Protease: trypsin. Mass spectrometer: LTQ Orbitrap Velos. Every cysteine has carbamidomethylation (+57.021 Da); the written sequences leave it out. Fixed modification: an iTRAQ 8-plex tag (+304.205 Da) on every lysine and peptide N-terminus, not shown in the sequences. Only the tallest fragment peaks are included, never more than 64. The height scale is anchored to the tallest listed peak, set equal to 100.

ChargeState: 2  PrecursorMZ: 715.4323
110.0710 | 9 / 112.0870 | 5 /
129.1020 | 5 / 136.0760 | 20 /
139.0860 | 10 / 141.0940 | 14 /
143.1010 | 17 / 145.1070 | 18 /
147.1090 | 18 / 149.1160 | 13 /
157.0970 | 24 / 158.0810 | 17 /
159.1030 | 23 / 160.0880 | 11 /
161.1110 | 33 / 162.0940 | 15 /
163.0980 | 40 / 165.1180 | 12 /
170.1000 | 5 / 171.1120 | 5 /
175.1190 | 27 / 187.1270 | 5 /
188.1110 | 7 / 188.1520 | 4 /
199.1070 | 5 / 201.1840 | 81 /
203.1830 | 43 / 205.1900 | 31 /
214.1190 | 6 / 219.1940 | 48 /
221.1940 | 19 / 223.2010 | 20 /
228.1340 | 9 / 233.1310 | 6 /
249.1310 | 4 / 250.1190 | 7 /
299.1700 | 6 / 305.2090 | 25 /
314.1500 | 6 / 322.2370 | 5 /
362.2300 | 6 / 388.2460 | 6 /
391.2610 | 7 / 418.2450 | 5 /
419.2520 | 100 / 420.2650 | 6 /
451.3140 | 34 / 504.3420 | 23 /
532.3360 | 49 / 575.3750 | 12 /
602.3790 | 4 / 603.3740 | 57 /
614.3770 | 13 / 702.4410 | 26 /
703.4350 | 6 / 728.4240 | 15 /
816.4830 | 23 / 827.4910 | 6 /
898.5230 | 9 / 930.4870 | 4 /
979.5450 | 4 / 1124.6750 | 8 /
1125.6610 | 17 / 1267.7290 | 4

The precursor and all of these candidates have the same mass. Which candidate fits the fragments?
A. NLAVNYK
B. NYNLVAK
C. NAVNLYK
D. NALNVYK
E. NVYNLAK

A, NLAVNYK. Match counts for b and y ions: 11 for A, 3 for B, 5 for C, 7 for D and 3 for E.

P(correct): 99%
Fragment ions: 136.0760 immonium Y | 305.2090 intact tag | 391.2610 a1 | 419.2520 b1 | 451.3140 y1 | 504.3420 a2 | 532.3360 b2 | 575.3750 a3 | 603.3740 b3 | 614.3770 y2 | 702.4410 b4 | 728.4240 y3 | 816.4830 b5 | 827.4910 y4 | 898.5230 y5 | 979.5450 b6